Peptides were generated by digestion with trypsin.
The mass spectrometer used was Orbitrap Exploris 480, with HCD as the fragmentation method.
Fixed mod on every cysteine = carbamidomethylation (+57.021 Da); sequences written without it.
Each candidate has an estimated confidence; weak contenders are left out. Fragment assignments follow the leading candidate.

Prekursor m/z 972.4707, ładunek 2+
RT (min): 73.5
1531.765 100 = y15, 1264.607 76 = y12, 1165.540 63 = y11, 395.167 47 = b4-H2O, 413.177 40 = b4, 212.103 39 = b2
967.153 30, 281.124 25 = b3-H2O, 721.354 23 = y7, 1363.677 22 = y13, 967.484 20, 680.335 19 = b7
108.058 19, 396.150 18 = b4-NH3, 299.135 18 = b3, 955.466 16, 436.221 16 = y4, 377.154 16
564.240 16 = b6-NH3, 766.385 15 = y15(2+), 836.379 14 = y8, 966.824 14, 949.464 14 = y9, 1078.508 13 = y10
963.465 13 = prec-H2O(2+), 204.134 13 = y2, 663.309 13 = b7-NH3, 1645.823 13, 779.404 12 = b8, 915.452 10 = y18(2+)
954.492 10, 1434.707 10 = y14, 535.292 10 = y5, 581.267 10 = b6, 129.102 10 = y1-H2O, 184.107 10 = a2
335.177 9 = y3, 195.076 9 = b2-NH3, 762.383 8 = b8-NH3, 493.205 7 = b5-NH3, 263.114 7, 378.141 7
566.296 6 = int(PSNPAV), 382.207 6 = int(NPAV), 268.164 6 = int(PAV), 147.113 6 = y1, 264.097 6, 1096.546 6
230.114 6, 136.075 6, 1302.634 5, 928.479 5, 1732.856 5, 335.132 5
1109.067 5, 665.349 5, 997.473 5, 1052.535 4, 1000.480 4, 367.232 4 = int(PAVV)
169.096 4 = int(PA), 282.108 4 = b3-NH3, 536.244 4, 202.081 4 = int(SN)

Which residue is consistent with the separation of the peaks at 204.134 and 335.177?
The residue matching the gap of 131.043 is methionine (M), residue mass 131.040.

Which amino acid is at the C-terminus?
Residue: lysine (K).

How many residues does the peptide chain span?
Residue count: 19.

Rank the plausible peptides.
NPSNPAVVSEIDGEVTMGK (confidence 99%)